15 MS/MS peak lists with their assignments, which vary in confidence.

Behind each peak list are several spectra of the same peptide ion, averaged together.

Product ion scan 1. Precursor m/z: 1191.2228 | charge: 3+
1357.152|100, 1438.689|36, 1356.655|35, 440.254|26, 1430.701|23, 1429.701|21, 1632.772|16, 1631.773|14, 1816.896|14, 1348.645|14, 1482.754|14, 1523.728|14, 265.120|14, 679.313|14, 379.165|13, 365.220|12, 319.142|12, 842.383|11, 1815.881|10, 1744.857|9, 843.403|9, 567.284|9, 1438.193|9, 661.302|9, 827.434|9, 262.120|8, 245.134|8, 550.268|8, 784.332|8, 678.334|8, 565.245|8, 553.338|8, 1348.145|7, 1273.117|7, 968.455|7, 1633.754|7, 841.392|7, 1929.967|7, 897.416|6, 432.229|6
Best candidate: TYNFGLYPAGDEWQLALSDGETGKN[Deamidated]YLSDAFK
Match probability: 90%
PTMs: deamidation on N25 | Chemical formula: C163H231N37O54 | Backbone bonds with an ion: 13 of 31 | Order taken from the database: T1-Y2, G5-L6, P8-A9, G10-Q14, A16-L17, S18-D19, G20-N25, Y26-L27, S28-D29, A30-K32
Fragment ions:
1357.152|100 "y25++", 1438.689|36 "y26++", 1356.655|35 "y12-NH3", 440.254|26 "unknown", 1430.701|23 "y13", 1429.701|21 "y26-H2O++", 1632.772|16 "y15", 1631.773|14 "unknown", 1816.896|14 "y17", 1348.645|14 "y25-NH3++", 1482.754|14 "unknown", 1523.728|14 "y28++", 265.120|14 "b2", 679.313|14 "b6-NH3", 379.165|13 "b3", 365.220|12 "y3", 319.142|12 "int NFG", 842.383|11 "b7-NH3", 1815.881|10 "unknown", 1744.857|9 "unknown", 843.403|9 "y7", 567.284|9 "y5", 1438.193|9 "b26-NH3++", 661.302|9 "unknown", 827.434|9 "unknown", 262.120|8 "int NF", 245.134|8 "unknown", 550.268|8 "y5-NH3", 784.332|8 "unknown", 678.334|8 "b6-H2O", 565.245|8 "b5-H2O", 553.338|8 "unknown", 1348.145|7 "y25-H2O++", 1273.117|7 "y23++", 968.455|7 "unknown", 1633.754|7 "y15 13C", 841.392|7 "b7-H2O", 1929.967|7 "y18", 897.416|6 "unknown", 432.229|6 "int NFGL"

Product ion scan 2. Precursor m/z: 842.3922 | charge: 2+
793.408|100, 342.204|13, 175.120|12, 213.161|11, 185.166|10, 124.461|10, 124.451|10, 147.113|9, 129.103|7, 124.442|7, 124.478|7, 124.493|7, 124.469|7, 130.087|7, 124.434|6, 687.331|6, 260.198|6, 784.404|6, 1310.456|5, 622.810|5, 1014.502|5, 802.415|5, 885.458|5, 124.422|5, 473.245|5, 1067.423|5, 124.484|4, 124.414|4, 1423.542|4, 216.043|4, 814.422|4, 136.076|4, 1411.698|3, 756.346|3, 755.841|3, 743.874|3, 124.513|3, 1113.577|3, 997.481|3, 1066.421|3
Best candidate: VLEMVEAGS[Phospho]ELRDR
Match probability: 99%
PTMs: phosphorylation on S9 | Chemical formula: C66H115N20O27PS | Backbone bonds with an ion: 4 of 13 | Order taken from the database: V1-L2, V5-D13
Fragment ions:
793.408|100 "parent-H3PO4++", 342.204|13 "b3", 175.120|12 "y1", 213.161|11 "b2", 185.166|10 "a2", 124.461|10 "unknown", 124.451|10 "unknown", 147.113|9 "unknown", 129.103|7 "unknown", 124.442|7 "unknown", 124.478|7 "unknown", 124.493|7 "unknown", 124.469|7 "unknown", 130.087|7 "unknown", 124.434|6 "unknown", 687.331|6 "y12-H3PO4++", 260.198|6 "unknown", 784.404|6 "unknown", 1310.456|5 "unknown", 622.810|5 "y11-H3PO4++", 1014.502|5 "y9-H3PO4", 802.415|5 "unknown", 885.458|5 "y8-H3PO4", 124.422|5 "unknown", 473.245|5 "b4", 1067.423|5 "unknown", 124.484|4 "unknown", 124.414|4 "unknown", 1423.542|4 "unknown", 216.043|4 "unknown", 814.422|4 "y7-H3PO4", 136.076|4 "unknown", 1411.698|3 "b13-H3PO4", 756.346|3 "unknown", 755.841|3 "unknown", 743.874|3 "y13-H3PO4++", 124.513|3 "unknown", 1113.577|3 "y10-H3PO4", 997.481|3 "unknown", 1066.421|3 "unknown"

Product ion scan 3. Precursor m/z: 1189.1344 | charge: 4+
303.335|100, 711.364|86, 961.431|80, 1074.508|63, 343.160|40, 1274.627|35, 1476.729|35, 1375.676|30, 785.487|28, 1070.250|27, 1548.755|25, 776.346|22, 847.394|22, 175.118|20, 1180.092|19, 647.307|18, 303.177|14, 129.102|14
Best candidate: VGADPTGLPFNSVIALELHGGKPLSPLVNAGAIATTSLINAENTEQR
Match probability: 90%
PTMs: none | Chemical formula: C209H342N58O68 | Backbone bonds with an ion: 12 of 46 | Order taken from the database: V1-D4, P5-L8, P9-A34, S37-L38, N43-E45
Fragment ions:
303.335|100 "unknown", 711.364|86 "b8", 961.431|80 "y8", 1074.508|63 "y9", 343.160|40 "b4", 1274.627|35 "y11", 1476.729|35 "y13", 1375.676|30 "y12", 785.487|28 "unknown", 1070.250|27 "unknown", 1548.755|25 "unknown", 776.346|22 "y6", 847.394|22 "y7", 175.118|20 "y1", 1180.092|19 "unknown", 647.307|18 "y5", 303.177|14 "y2", 129.102|14 "a2"

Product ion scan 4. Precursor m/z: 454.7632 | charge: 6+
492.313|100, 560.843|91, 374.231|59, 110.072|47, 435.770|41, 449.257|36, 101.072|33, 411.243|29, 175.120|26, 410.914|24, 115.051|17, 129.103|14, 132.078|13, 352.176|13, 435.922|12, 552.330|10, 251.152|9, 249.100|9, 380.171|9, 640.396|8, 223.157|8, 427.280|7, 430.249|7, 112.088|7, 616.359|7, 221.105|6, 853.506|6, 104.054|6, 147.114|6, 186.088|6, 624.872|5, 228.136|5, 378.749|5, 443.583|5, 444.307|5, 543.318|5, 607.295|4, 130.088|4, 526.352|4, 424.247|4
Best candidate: VPVEVKPEVRVEGGQHLNVNVLRR
Match probability: 90%
PTMs: none | Chemical formula: C119H203N39O34 | Backbone bonds with an ion: 8 of 23 | Order taken from the database: V1-G13, V19-V21, L22-R23
Fragment ions:
492.313|100 "y8++", 560.843|91 "y9++", 374.231|59 "y9+++", 110.072|47 "imm(H)", 435.770|41 "y7++", 449.257|36 "unknown", 101.072|33 "imm(Q)", 411.243|29 "unknown", 175.120|26 "y1", 410.914|24 "unknown", 115.051|17 "int GG", 129.103|14 "unknown", 132.078|13 "unknown", 352.176|13 "unknown", 435.922|12 "y11+++", 552.330|10 "y9-NH3++", 251.152|9 "int HL", 249.100|9 "unknown", 380.171|9 "int GGQH", 640.396|8 "y5-NH3", 223.157|8 "int HL-CO", 427.280|7 "y3-NH3", 430.249|7 "unknown", 112.088|7 "imm(R-NH3)", 616.359|7 "y10-NH3++", 221.105|6 "unknown", 853.506|6 "y7-NH3", 104.054|6 "unknown", 147.114|6 "unknown", 186.088|6 "int GQ", 624.872|5 "y10++", 228.136|5 "int LN", 378.749|5 "y6++", 443.583|5 "unknown", 444.307|5 "y3", 543.318|5 "unknown", 607.295|4 "unknown", 130.088|4 "unknown", 526.352|4 "y4-NH3", 424.247|4 "unknown"

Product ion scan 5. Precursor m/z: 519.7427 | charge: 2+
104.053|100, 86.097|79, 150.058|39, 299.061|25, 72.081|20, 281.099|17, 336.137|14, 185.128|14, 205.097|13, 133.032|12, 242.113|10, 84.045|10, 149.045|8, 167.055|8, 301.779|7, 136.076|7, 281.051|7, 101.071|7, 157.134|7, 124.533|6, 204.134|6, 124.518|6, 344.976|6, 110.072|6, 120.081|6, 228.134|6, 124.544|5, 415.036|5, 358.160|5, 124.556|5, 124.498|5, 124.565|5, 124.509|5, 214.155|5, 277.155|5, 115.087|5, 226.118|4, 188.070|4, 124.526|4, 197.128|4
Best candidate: VQGALTGMMM
Match probability: 90%
PTMs: none | Chemical formula: C42H75N11O13S3 | Backbone bonds with an ion: 3 of 9 | Order taken from the database: V1-Q2, G3-M8
Fragment ions:
104.053|100 "imm(M)", 86.097|79 "imm(L/I)", 150.058|39 "y1", 299.061|25 "unknown", 72.081|20 "imm(V)", 281.099|17 "y2", 336.137|14 "unknown", 185.128|14 "int AL", 205.097|13 "unknown", 133.032|12 "unknown", 242.113|10 "unknown", 84.045|10 "imm(Q-NH3)", 149.045|8 "unknown", 167.055|8 "unknown", 301.779|7 "unknown", 136.076|7 "unknown", 281.051|7 "unknown", 101.071|7 "imm(Q)", 157.134|7 "int AL-CO", 124.533|6 "unknown", 204.134|6 "unknown", 124.518|6 "unknown", 344.976|6 "unknown", 110.072|6 "unknown", 120.081|6 "unknown", 228.134|6 "b2", 124.544|5 "unknown", 415.036|5 "unknown", 358.160|5 "unknown", 124.556|5 "unknown", 124.498|5 "unknown", 124.565|5 "unknown", 124.509|5 "unknown", 214.155|5 "unknown", 277.155|5 "unknown", 115.087|5 "unknown", 226.118|4 "unknown", 188.070|4 "unknown", 124.526|4 "unknown", 197.128|4 "unknown"

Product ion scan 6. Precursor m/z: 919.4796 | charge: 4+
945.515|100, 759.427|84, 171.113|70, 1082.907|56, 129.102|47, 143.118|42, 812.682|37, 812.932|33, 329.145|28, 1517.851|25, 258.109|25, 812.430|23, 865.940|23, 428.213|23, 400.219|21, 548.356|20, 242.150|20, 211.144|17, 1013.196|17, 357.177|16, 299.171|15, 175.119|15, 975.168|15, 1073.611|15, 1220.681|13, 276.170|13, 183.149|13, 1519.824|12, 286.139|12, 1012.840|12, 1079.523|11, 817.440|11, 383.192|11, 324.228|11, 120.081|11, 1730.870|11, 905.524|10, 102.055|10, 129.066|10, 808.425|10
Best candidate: VAAGEPLLAQQ[Deamidated]HIEGHYQVDPSLFKPNADFLLR
Match probability: 30%
Close rivals: VAAGEPLLAQ[Deamidated]QHIEGHYQVDPSLFKPNADFLLR (prob. 30%); VAAGEPLLAQQHIEGHYQ[Deamidated]VDPSLFKPNADFLLR (prob. 30%)
Fragment ions (first sequence):
945.515|100 "y8", 759.427|84 "y13++", 171.113|70 "b2", 1082.907|56 "unknown", 129.102|47 "unknown", 143.118|42 "a2", 812.682|37 "unknown", 812.932|33 "unknown", 329.145|28 "int AQQ[Deamidated]", 1517.851|25 "y13", 258.109|25 "int QQ[Deamidated]", 812.430|23 "unknown", 865.940|23 "unknown", 428.213|23 "b5", 400.219|21 "a5", 548.356|20 "y4", 242.150|20 "b3", 211.144|17 "int PL", 1013.196|17 "y26+++", 357.177|16 "unknown", 299.171|15 "b4", 175.119|15 "y1", 975.168|15 "unknown", 1073.611|15 "y9", 1220.681|13 "y10", 276.170|13 "int FK", 183.149|13 "int PL-CO", 1519.824|12 "unknown", 286.139|12 "unknown", 1012.840|12 "unknown", 1079.523|11 "b20++", 817.440|11 "unknown", 383.192|11 "unknown", 324.228|11 "int PLL", 120.081|11 "imm(F)", 1730.870|11 "unknown", 905.524|10 "unknown", 102.055|10 "imm(E)", 129.066|10 "int AG", 808.425|10 "y14-NH3++"

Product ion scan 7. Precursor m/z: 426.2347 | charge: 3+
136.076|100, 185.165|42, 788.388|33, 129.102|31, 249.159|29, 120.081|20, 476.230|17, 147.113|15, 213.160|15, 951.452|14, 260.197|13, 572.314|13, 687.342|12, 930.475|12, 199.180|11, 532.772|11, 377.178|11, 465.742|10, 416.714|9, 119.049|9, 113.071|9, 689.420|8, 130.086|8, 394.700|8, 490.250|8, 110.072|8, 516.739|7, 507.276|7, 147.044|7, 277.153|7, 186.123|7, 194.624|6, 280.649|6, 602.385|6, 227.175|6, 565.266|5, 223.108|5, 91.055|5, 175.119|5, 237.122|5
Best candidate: VLLYTDGRPDK
Match probability: 99%
PTMs: none | Chemical formula: C57H93N15O18 | Backbone bonds with an ion: 6 of 10 | Order taken from the database: V1-L2, G7-D10
Fragment ions:
136.076|100 "imm(Y)", 185.165|42 "a2", 788.388|33 "y7", 129.102|31 "y1-H2O", 249.159|29 "int LY-CO", 120.081|20 "unknown", 476.230|17 "y8++", 147.113|15 "y1", 213.160|15 "b2", 951.452|14 "y8", 260.197|13 "unknown", 572.314|13 "y5", 687.342|12 "y6", 930.475|12 "unknown", 199.180|11 "int LL-CO", 532.772|11 "y9++", 377.178|11 "unknown", 465.742|10 "unknown", 416.714|9 "unknown", 119.049|9 "unknown", 113.071|9 "unknown", 689.420|8 "unknown", 130.086|8 "y1-NH3", 394.700|8 "y7++", 490.250|8 "unknown", 110.072|8 "unknown", 516.739|7 "unknown", 507.276|7 "unknown", 147.044|7 "unknown", 277.153|7 "int LY", 186.123|7 "unknown", 194.624|6 "unknown", 280.649|6 "unknown", 602.385|6 "unknown", 227.175|6 "int LL", 565.266|5 "unknown", 223.108|5 "unknown", 91.055|5 "unknown", 175.119|5 "unknown", 237.122|5 "unknown"

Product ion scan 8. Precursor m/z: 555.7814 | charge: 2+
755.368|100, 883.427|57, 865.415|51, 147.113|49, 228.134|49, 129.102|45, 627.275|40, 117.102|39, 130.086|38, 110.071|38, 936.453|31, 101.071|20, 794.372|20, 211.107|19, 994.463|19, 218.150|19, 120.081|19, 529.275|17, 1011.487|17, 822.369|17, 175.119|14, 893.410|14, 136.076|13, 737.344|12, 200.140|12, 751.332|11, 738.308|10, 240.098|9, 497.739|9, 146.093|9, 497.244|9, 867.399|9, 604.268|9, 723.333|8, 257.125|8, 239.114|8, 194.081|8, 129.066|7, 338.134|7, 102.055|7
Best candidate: VQQPEFAAAK plus a sodium ion in place of a proton (+21.982 Da), site not determined
Match probability: 99%
Fragment ions:
755.368|100 "y7", 883.427|57 "y8", 865.415|51 "y8-H2O", 147.113|49 "y1", 228.134|49 "b2", 129.102|45 "y1-H2O", 627.275|40 "unknown", 117.102|39 "unknown", 130.086|38 "y1-NH3", 110.071|38 "unknown", 936.453|31 "unknown", 101.071|20 "imm(Q)", 794.372|20 "a7", 211.107|19 "b2-NH3", 994.463|19 "y9-NH3", 218.150|19 "y2", 120.081|19 "imm(F)", 529.275|17 "unknown", 1011.487|17 "y9", 822.369|17 "b7", 175.119|14 "unknown", 893.410|14 "b8", 136.076|13 "unknown", 737.344|12 "unknown", 200.140|12 "a2", 751.332|11 "b6", 738.308|10 "unknown", 240.098|9 "unknown", 497.739|9 "y9-NH3++", 146.093|9 "unknown", 497.244|9 "y9-H2O++", 867.399|9 "unknown", 604.268|9 "b5", 723.333|8 "a6", 257.125|8 "int QQ", 239.114|8 "unknown", 194.081|8 "unknown", 129.066|7 "unknown", 338.134|7 "unknown", 102.055|7 "unknown"

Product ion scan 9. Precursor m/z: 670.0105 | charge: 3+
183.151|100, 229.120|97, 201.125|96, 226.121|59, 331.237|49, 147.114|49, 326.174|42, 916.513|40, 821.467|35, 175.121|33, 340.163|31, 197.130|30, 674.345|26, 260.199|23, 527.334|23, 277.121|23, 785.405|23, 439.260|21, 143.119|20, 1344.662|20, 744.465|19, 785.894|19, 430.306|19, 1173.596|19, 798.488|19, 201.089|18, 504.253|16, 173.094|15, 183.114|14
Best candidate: VEPIPQNGPC[Carbamidomethyl]GDNSLVALK
Match probability: 99%
PTMs: carbamidomethylation on C10 | Chemical formula: C86H142N24O29S | Backbone bonds with an ion: 11 of 18 | Order taken from the database: V1-E2, P5-Q6, N7-G8, P9-C10, G11-D12, N13-L15
Fragment ions:
183.151|100 "unknown", 229.120|97 "b2", 201.125|96 "a2", 226.121|59 "int PQ", 331.237|49 "y3", 147.114|49 "y1", 326.174|42 "b3", 916.513|40 "y9", 821.467|35 "unknown", 175.121|33 "unknown", 340.163|31 "int PQN", 197.130|30 "unknown", 674.345|26 "unknown", 260.199|23 "y2", 527.334|23 "unknown", 277.121|23 "unknown", 785.405|23 "y15++", 439.260|21 "b4", 143.119|20 "unknown", 1344.662|20 "y13", 744.465|19 "y7", 785.894|19 "y15++ 13C", 430.306|19 "y4", 1173.596|19 "y11", 798.488|19 "unknown", 201.089|18 "unknown", 504.253|16 "unknown", 173.094|15 "unknown", 183.114|14 "unknown"

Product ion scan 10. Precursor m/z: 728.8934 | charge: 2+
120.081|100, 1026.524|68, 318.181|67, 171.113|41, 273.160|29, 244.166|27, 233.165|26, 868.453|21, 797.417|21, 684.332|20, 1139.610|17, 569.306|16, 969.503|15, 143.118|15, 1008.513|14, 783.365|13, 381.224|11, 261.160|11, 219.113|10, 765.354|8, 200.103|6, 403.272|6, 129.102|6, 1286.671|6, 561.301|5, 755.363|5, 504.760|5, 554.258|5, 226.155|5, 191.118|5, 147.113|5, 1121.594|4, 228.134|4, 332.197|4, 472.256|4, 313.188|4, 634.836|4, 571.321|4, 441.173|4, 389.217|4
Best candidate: VAFLGTAIDSTHPK
Match probability: 99%
PTMs: none | Chemical formula: C66H105N17O20 | Backbone bonds with an ion: 11 of 13 | Order taken from the database: V1-A2, S10-T11
Fragment ions:
120.081|100 "imm(F)", 1026.524|68 "y10", 318.181|67 "b3", 171.113|41 "b2", 273.160|29 "unknown", 244.166|27 "y2", 233.165|26 "int FL-CO", 868.453|21 "y8", 797.417|21 "y7", 684.332|20 "y6", 1139.610|17 "y11", 569.306|16 "y5", 969.503|15 "y9", 143.118|15 "a2", 1008.513|14 "y10-H2O", 783.365|13 "unknown", 381.224|11 "y3", 261.160|11 "int FL", 219.113|10 "int AF", 765.354|8 "unknown", 200.103|6 "unknown", 403.272|6 "unknown", 129.102|6 "y1-H2O", 1286.671|6 "y12", 561.301|5 "y11-H2O++", 755.363|5 "unknown", 504.760|5 "y10-H2O++", 554.258|5 "unknown", 226.155|5 "y2-H2O", 191.118|5 "int AF-CO", 147.113|5 "y1", 1121.594|4 "y11-H2O", 228.134|4 "unknown", 332.197|4 "int AFL", 472.256|4 "unknown", 313.188|4 "unknown", 634.836|4 "y12-H2O++", 571.321|4 "b6-H2O", 441.173|4 "int DSTH", 389.217|4 "int AFLG"

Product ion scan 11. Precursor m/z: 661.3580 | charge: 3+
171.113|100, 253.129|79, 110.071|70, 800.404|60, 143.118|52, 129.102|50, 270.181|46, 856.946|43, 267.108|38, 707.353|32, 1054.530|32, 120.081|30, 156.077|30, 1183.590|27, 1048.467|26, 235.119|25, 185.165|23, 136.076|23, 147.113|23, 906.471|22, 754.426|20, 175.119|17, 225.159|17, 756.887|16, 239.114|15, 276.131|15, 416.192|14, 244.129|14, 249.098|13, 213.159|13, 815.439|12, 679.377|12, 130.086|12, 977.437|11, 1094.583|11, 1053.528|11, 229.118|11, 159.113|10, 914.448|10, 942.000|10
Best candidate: VAVLSVTEGEDKPLKYPH
Match probability: 99%
PTMs: none | Chemical formula: C90H144N22O28 | Backbone bonds with an ion: 10 of 17 | Order taken from the database: T7-K12, P13-K15
Fragment ions:
171.113|100 "b2", 253.129|79 "y2", 110.071|70 "imm(H)", 800.404|60 "y14++", 143.118|52 "a2", 129.102|50 "unknown", 270.181|46 "b3", 856.946|43 "y15++", 267.108|38 "unknown", 707.353|32 "y12++", 1054.530|32 "unknown", 120.081|30 "unknown", 156.077|30 "y1", 1183.590|27 "unknown", 1048.467|26 "unknown", 235.119|25 "y2-H2O", 185.165|23 "int VL-CO", 136.076|23 "imm(Y)", 147.113|23 "unknown", 906.471|22 "y16++", 754.426|20 "y6", 175.119|17 "unknown", 225.159|17 "unknown", 756.887|16 "y13++", 239.114|15 "unknown", 276.131|15 "unknown", 416.192|14 "y3", 244.129|14 "int DK", 249.098|13 "unknown", 213.159|13 "int VL", 815.439|12 "unknown", 679.377|12 "unknown", 130.086|12 "unknown", 977.437|11 "unknown", 1094.583|11 "unknown", 1053.528|11 "unknown", 229.118|11 "unknown", 159.113|10 "unknown", 914.448|10 "unknown", 942.000|10 "y17++"

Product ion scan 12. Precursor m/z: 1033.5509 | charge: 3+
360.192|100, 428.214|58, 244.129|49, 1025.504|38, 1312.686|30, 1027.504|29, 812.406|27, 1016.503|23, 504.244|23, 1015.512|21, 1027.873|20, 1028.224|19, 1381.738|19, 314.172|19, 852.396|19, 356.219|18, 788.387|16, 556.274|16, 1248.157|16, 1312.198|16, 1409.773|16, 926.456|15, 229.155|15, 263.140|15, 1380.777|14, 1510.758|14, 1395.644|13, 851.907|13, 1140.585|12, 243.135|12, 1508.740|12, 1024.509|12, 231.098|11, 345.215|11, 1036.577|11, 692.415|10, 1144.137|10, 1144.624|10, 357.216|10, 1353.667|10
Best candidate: VTFKEDNSLPVRKPSFLITNPGSNQGPR
Match probability: 60%
Fragment ions:
360.192|100 "unknown", 428.214|58 "unknown", 244.129|49 "unknown", 1025.504|38 "unknown", 1312.686|30 "y24++ 13C", 1027.504|29 "y10", 812.406|27 "y8", 1016.503|23 "b9-H2O", 504.244|23 "unknown", 1015.512|21 "unknown", 1027.873|20 "parent-NH3+++", 1028.224|19 "parent-NH3+++ 13C", 1381.738|19 "unknown", 314.172|19 "unknown", 852.396|19 "unknown", 356.219|18 "unknown", 788.387|16 "unknown", 556.274|16 "unknown", 1248.157|16 "unknown", 1312.198|16 "y24++", 1409.773|16 "unknown", 926.456|15 "y9", 229.155|15 "unknown", 263.140|15 "unknown", 1380.777|14 "unknown", 1510.758|14 "unknown", 1395.644|13 "unknown", 851.907|13 "unknown", 1140.585|12 "y11", 243.135|12 "unknown", 1508.740|12 "unknown", 1024.509|12 "unknown", 231.098|11 "unknown", 345.215|11 "unknown", 1036.577|11 "b18++", 692.415|10 "unknown", 1144.137|10 "b20++", 1144.624|10 "b20++ 13C", 357.216|10 "unknown", 1353.667|10 "unknown"

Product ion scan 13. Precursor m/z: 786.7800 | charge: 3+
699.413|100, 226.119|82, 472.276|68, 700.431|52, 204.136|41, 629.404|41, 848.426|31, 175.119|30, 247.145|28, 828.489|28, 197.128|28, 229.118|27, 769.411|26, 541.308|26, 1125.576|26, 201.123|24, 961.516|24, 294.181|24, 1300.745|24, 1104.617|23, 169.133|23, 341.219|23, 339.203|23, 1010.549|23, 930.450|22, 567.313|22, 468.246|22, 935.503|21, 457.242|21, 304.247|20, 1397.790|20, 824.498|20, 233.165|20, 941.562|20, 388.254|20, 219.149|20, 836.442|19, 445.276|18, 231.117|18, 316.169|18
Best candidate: VFIC[Carbamidomethyl]GISALPPVYLQALQALGK
Match probability: 99%
PTMs: carbamidomethylation on C4 | Chemical formula: C111H180N26O28S | Backbone bonds with an ion: 11 of 21 | Order taken from the database: V1-F2, I3-A8, P11-V12, L17-Q18, A19-L20, G21-K22
Fragment ions:
699.413|100 "y13++", 226.119|82 "unknown", 472.276|68 "unknown", 700.431|52 "y7", 204.136|41 "y2", 629.404|41 "y6", 848.426|31 "b8", 175.119|30 "unknown", 247.145|28 "b2", 828.489|28 "y8", 197.128|28 "int PV", 229.118|27 "unknown", 769.411|26 "unknown", 541.308|26 "unknown", 1125.576|26 "unknown", 201.123|24 "int IS", 961.516|24 "b9", 294.181|24 "int PPV", 1300.745|24 "y12", 1104.617|23 "y10", 169.133|23 "int PV-CO", 341.219|23 "unknown", 339.203|23 "unknown", 1010.549|23 "unknown", 930.450|22 "unknown", 567.313|22 "unknown", 468.246|22 "unknown", 935.503|21 "unknown", 457.242|21 "int PPVY", 304.247|20 "unknown", 1397.790|20 "y13", 824.498|20 "unknown", 233.165|20 "unknown", 941.562|20 "y9", 388.254|20 "y4", 219.149|20 "a2", 836.442|19 "unknown", 445.276|18 "unknown", 231.117|18 "unknown", 316.169|18 "unknown"

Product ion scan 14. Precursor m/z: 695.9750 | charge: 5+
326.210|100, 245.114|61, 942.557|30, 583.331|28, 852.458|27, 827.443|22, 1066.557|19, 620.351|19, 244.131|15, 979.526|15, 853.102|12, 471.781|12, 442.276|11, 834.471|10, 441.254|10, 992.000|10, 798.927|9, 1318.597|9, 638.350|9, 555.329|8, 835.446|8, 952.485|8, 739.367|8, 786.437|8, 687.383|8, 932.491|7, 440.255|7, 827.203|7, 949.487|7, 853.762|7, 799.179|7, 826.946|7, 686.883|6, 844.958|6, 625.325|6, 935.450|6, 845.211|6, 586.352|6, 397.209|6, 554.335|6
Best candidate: VAIAN[Deamidated]VLKEEGFIEDFKVEGDTKPELELTLK
Match probability: 60%
Fragment ions:
326.210|100 "unknown", 245.114|61 "unknown", 942.557|30 "y8", 583.331|28 "unknown", 852.458|27 "unknown", 827.443|22 "unknown", 1066.557|19 "unknown", 620.351|19 "unknown", 244.131|15 "unknown", 979.526|15 "unknown", 853.102|12 "unknown", 471.781|12 "y8++", 442.276|11 "unknown", 834.471|10 "unknown", 441.254|10 "unknown", 992.000|10 "unknown", 798.927|9 "unknown", 1318.597|9 "unknown", 638.350|9 "unknown", 555.329|8 "unknown", 835.446|8 "unknown", 952.485|8 "unknown", 739.367|8 "unknown", 786.437|8 "y14++", 687.383|8 "unknown", 932.491|7 "unknown", 440.255|7 "unknown", 827.203|7 "unknown", 949.487|7 "unknown", 853.762|7 "unknown", 799.179|7 "unknown", 826.946|7 "unknown", 686.883|6 "unknown", 844.958|6 "unknown", 625.325|6 "unknown", 935.450|6 "unknown", 845.211|6 "unknown", 586.352|6 "y10++", 397.209|6 "unknown", 554.335|6 "unknown"

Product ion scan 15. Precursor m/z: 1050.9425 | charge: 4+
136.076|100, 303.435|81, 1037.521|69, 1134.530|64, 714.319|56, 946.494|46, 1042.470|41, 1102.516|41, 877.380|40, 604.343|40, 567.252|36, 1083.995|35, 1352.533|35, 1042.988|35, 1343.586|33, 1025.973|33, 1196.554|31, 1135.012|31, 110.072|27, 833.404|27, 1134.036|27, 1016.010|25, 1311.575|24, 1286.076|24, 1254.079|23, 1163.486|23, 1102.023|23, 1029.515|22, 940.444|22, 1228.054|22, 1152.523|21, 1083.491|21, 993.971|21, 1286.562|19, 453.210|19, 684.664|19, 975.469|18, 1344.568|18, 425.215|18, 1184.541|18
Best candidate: VDTHN[Deamidated]FYGTDSDYDDSTTDTATM[Oxidation]RFEHDINDNTTIR
Match probability: 85%
PTMs: deamidation on N5 and oxidation on M23 | Chemical formula: C174H254N48O72S | Backbone bonds with an ion: 10 of 35 | Order taken from the database: V1-H4, N5-D15, A21-D28, N30-D31, N32-R36
Fragment ions:
136.076|100 "imm(Y)", 303.435|81 "unknown", 1037.521|69 "unknown", 1134.530|64 "y19++ 13C", 714.319|56 "unknown", 946.494|46 "y8", 1042.470|41 "unknown", 1102.516|41 "y19-CH4SO++ 13C", 877.380|40 "unknown", 604.343|40 "y5", 567.252|36 "unknown", 1083.995|35 "y18++ 13C", 1352.533|35 "unknown", 1042.988|35 "unknown", 1343.586|33 "unknown", 1025.973|33 "y17++", 1196.554|31 "unknown", 1135.012|31 "y19++ 13C2", 110.072|27 "imm(H)", 833.404|27 "y7", 1134.036|27 "y19++", 1016.010|25 "unknown", 1311.575|24 "unknown", 1286.076|24 "unknown", 1254.079|23 "unknown", 1163.486|23 "unknown", 1102.023|23 "y19-CH4SO++", 1029.515|22 "unknown", 940.444|22 "unknown", 1228.054|22 "y21++", 1152.523|21 "unknown", 1083.491|21 "y18++", 993.971|21 "y17-CH4SO++", 1286.562|19 "unknown", 453.210|19 "b4", 684.664|19 "unknown", 975.469|18 "y16++", 1344.568|18 "unknown", 425.215|18 "a4", 1184.541|18 "y20++"

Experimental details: Origin (species): Escherichia coli. MS2 fragmentation method: HCD.